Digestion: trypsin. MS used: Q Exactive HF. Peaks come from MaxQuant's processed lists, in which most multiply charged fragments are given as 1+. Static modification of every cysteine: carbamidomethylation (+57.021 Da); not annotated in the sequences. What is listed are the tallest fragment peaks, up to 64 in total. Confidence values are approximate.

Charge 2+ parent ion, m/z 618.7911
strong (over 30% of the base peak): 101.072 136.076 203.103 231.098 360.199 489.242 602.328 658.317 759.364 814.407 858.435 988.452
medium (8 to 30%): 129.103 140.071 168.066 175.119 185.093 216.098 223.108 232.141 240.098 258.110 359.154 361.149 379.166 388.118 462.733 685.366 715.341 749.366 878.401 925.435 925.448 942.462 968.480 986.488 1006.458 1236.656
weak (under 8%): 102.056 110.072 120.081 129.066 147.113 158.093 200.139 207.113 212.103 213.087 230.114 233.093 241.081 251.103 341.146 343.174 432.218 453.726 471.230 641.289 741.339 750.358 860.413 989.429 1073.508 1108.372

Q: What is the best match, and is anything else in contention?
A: YSQVTPEQER, probability 90%

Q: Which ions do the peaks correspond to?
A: 175.119 -> y1, 432.218 -> y3, 658.317 -> y5, 759.364 -> y6, 858.435 -> y7, 986.488 -> y8, 251.103 -> b2, 379.166 -> b3, 158.093 -> y1-NH3, 641.289 -> y5-NH3, 968.480 -> y8-H2O, 233.093 -> b2-H2O, 361.149 -> b3-H2O, 223.108 -> a2, 101.072 -> Imm-Q, 102.056 -> Imm-E, 136.076 -> Imm-Y

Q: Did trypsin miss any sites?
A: It has none.